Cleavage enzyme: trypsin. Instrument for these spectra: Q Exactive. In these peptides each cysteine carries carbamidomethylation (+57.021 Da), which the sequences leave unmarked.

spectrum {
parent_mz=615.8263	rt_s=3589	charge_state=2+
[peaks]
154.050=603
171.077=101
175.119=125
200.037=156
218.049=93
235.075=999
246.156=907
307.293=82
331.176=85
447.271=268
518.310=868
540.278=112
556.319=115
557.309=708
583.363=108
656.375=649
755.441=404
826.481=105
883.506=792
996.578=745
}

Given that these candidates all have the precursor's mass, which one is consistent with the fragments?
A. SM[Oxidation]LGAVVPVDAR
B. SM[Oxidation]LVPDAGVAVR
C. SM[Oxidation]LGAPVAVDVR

A fits best.

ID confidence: very strong, 99%
Interpreted peaks: b(2)-CH4SO = 171.08, y(1) = 175.12, b(2) = 235.08, y(2) = 246.16, y(5)-NH3 = 540.28, y(5) = 557.31, y(6) = 656.38, y(7) = 755.44, y(8) = 826.48, y(9) = 883.51, y(10) = 996.58